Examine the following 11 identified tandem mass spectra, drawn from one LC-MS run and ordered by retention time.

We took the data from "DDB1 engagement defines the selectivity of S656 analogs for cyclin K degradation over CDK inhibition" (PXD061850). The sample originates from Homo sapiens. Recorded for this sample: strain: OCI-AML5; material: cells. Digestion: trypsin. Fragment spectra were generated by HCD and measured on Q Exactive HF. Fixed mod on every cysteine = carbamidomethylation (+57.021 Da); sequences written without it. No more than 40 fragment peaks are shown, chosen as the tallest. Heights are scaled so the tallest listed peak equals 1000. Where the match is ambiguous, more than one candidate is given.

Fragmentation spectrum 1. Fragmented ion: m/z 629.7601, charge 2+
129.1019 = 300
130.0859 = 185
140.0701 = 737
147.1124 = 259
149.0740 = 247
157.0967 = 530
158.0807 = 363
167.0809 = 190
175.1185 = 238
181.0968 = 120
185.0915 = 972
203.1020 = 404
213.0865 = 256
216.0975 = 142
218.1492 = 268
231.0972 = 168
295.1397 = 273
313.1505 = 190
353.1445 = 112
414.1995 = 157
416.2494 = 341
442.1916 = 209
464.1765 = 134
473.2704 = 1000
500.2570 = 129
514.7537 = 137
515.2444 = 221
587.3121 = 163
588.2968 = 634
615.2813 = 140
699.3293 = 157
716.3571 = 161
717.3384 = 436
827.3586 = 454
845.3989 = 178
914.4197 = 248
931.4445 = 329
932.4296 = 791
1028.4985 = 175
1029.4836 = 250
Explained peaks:
175.1185: y1+
500.2570: y4+
615.2813: y5+
827.3586: y7+
What it could be:
  MQGDPDDTSHR: 90%
Modifications: none | Chemical formula: C48H75N17O21S | Calculated monoisotopic mass: 1257.5044 Da | Matched intensity: 8%

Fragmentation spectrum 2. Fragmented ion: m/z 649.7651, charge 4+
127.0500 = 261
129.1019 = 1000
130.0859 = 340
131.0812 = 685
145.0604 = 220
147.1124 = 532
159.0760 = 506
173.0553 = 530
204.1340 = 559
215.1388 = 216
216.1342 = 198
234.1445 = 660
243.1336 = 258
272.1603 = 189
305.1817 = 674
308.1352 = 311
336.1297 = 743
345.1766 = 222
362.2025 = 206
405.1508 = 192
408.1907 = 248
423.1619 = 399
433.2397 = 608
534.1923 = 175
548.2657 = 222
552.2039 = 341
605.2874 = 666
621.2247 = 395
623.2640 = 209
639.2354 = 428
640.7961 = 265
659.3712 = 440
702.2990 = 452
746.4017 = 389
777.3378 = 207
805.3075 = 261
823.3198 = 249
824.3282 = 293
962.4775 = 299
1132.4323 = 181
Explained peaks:
129.1019: y1-H2O+
130.0859: y1-NH3+
131.0812: a2+
147.1124: y1+
159.0760: b2+
204.1340: y2+
272.1603: b3+
305.1817: y3+
433.2397: y5+
548.2657: y6+
605.2874: y7+
702.2990: b12++
777.3378: y9+
824.3282: b14++
What it could be:
  SALEDKERDEDDEDGDGDGDGATGK: 90%
Modifications: none | Chemical formula: C99H154N30O52 | Calculated monoisotopic mass: 2595.0328 Da | Matched intensity: 46%

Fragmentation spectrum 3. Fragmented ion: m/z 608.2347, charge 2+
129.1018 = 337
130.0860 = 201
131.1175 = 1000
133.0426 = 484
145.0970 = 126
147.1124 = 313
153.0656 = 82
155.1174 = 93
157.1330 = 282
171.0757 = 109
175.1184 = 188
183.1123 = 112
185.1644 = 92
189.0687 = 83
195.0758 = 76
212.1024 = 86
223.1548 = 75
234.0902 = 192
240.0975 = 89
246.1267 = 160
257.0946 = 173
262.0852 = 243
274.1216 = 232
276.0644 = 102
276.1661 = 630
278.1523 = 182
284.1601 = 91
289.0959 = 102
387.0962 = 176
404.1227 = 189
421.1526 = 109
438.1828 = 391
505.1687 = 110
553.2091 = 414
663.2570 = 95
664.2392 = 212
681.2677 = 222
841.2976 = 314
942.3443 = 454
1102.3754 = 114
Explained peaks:
129.1018: y1-H2O+
130.0860: y1-NH3+
133.0426: C(cam) immonium
147.1124: y1+
246.1267: a2+
274.1216: b2+
278.1523: y2+
404.1227: internal CQD
421.1526: y6++
438.1828: y3+
505.1687: internal TCQD
553.2091: y4+
663.2570: b5+
664.2392: y5-NH3+
681.2677: y5+
841.2976: y6+
942.3443: y7+
1102.3754: y8+
What it could be:
  LCTCQDCMK: 99%
Modifications: only the fixed ones | Chemical formula: C45H78N14O17S4 | Calculated monoisotopic mass: 1214.4552 Da | Matched intensity: 52%

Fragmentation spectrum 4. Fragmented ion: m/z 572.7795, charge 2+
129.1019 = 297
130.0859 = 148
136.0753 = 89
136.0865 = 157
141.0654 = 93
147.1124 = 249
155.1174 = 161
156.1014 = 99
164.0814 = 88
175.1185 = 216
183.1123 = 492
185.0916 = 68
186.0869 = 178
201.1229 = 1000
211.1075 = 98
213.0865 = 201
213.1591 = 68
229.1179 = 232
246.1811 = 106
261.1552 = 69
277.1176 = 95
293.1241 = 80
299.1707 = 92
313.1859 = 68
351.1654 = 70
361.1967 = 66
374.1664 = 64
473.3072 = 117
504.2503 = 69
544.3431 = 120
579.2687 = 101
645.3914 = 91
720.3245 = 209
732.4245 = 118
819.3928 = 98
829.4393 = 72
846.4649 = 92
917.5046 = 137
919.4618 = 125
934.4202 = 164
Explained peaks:
175.1185: y1+
504.2503: y6+
720.3245: y8+
819.3928: y9+
934.4202: y10+
What it could be:
  LPDVSEAGGSGR: 90%
Modifications: none | Chemical formula: C46H77N15O19 | Calculated monoisotopic mass: 1143.5520 Da | Matched intensity: 12%
Likely also present: EVANSTANLVK (2+), giving y1+ 147.1124, b2+ 229.1179, y2+ 246.1811, y4+ 473.3072, y5+ 544.3431, y6+ 645.3914, y7+ 732.4245, y8+ 846.4649, y9+ 917.5046

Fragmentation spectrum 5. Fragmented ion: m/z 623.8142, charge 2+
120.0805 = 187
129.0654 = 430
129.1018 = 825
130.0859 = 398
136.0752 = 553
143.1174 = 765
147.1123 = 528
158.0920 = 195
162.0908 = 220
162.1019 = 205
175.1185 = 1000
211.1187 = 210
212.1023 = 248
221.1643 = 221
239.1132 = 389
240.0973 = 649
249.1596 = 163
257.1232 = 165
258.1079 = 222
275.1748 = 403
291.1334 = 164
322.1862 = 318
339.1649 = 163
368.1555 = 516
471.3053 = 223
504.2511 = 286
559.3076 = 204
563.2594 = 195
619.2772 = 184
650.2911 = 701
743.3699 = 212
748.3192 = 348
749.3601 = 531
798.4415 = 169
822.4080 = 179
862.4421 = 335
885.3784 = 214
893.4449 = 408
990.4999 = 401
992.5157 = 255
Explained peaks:
158.0920: y1-NH3+
175.1185: y1+
239.1132: b2-H2O+
240.0973: b2-NH3+
257.1232: b2+
368.1555: b3-NH3+
563.2594: y5+
650.2911: y6+
749.3601: y7+
862.4421: y8+
990.4999: y9+
What it could be:
  QQQLVSGMAER: 99%
Modifications: none | Chemical formula: C50H87N17O18S | Calculated monoisotopic mass: 1245.6136 Da | Matched intensity: 36%

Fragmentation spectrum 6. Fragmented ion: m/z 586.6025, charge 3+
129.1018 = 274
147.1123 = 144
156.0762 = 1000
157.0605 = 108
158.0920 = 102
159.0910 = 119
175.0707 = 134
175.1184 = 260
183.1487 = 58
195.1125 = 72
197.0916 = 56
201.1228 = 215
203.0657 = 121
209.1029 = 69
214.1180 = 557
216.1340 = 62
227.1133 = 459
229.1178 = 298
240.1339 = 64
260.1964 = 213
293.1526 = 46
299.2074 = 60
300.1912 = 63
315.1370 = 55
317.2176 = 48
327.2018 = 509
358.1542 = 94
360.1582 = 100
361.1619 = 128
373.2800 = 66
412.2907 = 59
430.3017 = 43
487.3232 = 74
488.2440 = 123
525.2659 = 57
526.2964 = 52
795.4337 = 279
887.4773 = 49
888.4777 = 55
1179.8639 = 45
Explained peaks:
158.0920: y1-NH3+
159.0910: W immonium
175.0707: a2+
175.1184: y1+
203.0657: b2+
293.1526: y5++
488.2440: y4+
795.4337: y7+
What it could be:
  SDEDDWSKPLPPSER: 90%
Modifications: none | Chemical formula: C75H112N20O29 | Calculated monoisotopic mass: 1756.7904 Da | Matched intensity: 19%

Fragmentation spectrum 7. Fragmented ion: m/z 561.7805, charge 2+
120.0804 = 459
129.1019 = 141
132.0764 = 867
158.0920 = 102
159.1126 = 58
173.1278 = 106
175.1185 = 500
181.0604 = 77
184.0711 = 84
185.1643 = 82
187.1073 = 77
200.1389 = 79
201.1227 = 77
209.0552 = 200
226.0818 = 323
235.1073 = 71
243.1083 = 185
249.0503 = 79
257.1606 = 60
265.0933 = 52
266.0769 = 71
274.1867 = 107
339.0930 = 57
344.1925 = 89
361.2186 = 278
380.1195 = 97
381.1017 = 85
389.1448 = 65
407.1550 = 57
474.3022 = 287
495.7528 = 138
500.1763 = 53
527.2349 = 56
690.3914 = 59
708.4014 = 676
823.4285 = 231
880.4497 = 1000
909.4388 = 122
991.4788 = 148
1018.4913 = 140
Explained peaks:
120.0804: F immonium
158.0920: y1-NH3+
159.1126: internal SV-CO
173.1278: internal SL-CO
175.1185: y1+
187.1073: internal SV
201.1227: internal SL
226.0818: b2-NH3+
235.1073: internal FS
243.1083: b2+
257.1606: y2-NH3+
274.1867: y2+
344.1925: y3-NH3+
361.2186: y3+
407.1550: internal GDFS
474.3022: y4+
495.7528: y9-H2O++
690.3914: y6-H2O+
708.4014: y6+
823.4285: y7+
880.4497: y8+
991.4788: y9-NH3+
What it could be:
  NQGDFSLSVR: 99%
Modifications: none | Chemical formula: C47H75N15O17 | Calculated monoisotopic mass: 1121.5465 Da | Matched intensity: 68%

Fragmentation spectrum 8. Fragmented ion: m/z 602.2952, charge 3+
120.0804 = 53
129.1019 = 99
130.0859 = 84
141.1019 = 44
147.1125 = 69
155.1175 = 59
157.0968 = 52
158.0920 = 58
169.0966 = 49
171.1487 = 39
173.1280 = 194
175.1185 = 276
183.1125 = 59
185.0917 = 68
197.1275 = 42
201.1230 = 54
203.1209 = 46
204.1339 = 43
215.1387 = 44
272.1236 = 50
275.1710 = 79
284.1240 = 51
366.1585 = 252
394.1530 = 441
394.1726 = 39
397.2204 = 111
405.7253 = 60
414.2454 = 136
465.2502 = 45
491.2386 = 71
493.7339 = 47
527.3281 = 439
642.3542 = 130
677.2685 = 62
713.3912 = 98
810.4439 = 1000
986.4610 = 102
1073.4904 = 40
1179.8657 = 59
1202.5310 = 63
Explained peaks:
120.0804: F immonium
158.0920: y1-NH3+
173.1280: a2+
175.1185: y1+
183.1125: b2-H2O+
201.1230: b2+
491.2386: y4+
493.7339: y8++
986.4610: y8+
1073.4904: y9+
1202.5310: y10+
What it could be:
  VTTTSIESPFNHGCVR: 90%
Modifications: only the fixed ones | Chemical formula: C76H121N23O26S | Calculated monoisotopic mass: 1803.8574 Da | Matched intensity: 21%

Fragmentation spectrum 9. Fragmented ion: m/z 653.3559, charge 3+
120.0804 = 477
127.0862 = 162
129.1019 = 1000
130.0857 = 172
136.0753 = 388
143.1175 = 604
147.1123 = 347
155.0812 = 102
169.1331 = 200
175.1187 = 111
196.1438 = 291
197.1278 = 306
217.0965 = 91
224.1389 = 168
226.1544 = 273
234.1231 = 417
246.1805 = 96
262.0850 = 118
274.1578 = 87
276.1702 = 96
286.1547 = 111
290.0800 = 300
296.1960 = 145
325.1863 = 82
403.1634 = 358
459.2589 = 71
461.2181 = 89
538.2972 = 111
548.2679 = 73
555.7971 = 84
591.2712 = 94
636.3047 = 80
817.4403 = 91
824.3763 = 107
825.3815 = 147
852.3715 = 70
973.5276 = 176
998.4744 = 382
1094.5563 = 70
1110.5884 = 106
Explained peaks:
120.0804: F immonium
129.1019: y1-H2O+
130.0857: y1-NH3+
136.0753: Y immonium
147.1123: y1+
234.1231: a2+
246.1805: y2+
296.1960: internal PVV
459.2589: internal PVVY
555.7971: y10++
817.4403: y7+
973.5276: y9+
1110.5884: y10+
What it could be:
  NFKPVVYHGVNLDQTVK: 90%
Modifications: none | Chemical formula: C90H140N24O25 | Calculated monoisotopic mass: 1957.0421 Da | Matched intensity: 43%

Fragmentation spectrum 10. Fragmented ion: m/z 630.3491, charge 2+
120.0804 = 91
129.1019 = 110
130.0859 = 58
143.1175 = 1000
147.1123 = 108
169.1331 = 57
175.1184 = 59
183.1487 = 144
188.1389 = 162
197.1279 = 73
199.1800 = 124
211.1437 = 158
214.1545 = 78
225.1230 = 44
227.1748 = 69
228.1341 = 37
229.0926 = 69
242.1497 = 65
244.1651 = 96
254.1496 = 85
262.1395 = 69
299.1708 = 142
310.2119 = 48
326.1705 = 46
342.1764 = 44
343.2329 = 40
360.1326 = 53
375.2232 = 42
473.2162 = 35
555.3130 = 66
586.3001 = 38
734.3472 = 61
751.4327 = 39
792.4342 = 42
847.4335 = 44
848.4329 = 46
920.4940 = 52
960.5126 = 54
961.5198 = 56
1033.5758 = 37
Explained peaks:
129.1019: y1-H2O+
130.0859: y1-NH3+
147.1123: y1+
214.1545: a2+
225.1230: b2-NH3+
242.1497: b2+
244.1651: y2+
What it could be:
  QLLLMASQMPK: 90%
Modifications: none | Chemical formula: C55H98N14O15S2 | Calculated monoisotopic mass: 1258.6778 Da | Matched intensity: 15%

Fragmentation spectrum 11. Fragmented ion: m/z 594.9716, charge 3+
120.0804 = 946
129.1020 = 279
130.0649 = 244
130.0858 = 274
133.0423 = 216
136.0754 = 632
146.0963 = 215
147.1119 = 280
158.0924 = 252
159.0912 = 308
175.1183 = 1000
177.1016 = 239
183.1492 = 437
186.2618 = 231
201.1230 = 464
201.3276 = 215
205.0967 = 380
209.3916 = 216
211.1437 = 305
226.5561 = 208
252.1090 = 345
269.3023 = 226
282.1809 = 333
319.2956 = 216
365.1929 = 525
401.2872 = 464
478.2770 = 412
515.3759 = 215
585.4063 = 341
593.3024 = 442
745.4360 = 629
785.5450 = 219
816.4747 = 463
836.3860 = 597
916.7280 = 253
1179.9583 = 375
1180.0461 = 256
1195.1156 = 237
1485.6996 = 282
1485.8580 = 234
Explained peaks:
133.0423: C(cam) immonium
158.0924: y1-NH3+
175.1183: y1+
252.1090: b2+
365.1929: b3+
401.2872: y3+
478.2770: b4+
585.4063: y5+
593.3024: b5+
745.4360: y6+
816.4747: y7+
836.3860: b7+
What it could be:
  HNLIDQDMACAILIR: 99%
Modifications: only the fixed ones | Chemical formula: C75H127N23O23S2 | Calculated monoisotopic mass: 1781.8917 Da | Matched intensity: 39%